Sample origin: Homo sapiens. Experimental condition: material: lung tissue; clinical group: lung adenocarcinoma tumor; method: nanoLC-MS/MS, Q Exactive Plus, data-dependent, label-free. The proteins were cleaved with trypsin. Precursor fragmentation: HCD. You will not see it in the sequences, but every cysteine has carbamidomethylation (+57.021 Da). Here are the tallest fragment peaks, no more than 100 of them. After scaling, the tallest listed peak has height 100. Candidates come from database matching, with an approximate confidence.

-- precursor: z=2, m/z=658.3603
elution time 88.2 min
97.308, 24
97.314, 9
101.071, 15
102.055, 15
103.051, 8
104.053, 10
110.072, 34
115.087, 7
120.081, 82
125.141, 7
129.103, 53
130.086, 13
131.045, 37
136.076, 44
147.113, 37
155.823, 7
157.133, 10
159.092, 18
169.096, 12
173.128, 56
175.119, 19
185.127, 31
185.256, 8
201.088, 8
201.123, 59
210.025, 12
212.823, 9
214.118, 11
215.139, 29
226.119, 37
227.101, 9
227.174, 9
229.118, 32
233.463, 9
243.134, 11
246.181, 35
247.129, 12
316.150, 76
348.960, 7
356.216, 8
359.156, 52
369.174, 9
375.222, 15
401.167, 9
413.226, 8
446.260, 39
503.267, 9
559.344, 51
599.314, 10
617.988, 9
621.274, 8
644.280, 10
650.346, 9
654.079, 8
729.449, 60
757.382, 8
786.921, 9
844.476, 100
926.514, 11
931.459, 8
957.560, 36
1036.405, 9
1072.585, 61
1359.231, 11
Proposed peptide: [+43.0058]-SLDLDGIIAEVK - secure
Molecular formula: C57H98N14O21
Theoretical neutral mass: 1314.7031 Da
Error: +2.2 ppm
Observed mass: 1314.706 Da
Labelled peaks: 844.48 y_8 | 1072.59 y_10 | 729.45 y_7 | 201.12 internal-LD-CO | 129.10 y_1-H2O | 359.16 b_3 | 559.34 y_5 | 446.26 y_4 | 147.11 y_1 | 226.12 b_2-H2O | 131.05 b_1 | 957.56 y_9 | 246.18 y_2 | 229.12 internal-LD | 185.13 internal-IA | 375.22 y_3 | 102.06 imm(E) | 130.09 y_1-NH3 | 157.13 internal-IA-CO | 227.17 internal-II | 401.17 internal-DLDG | 201.09 internal-AE | 103.05 a_1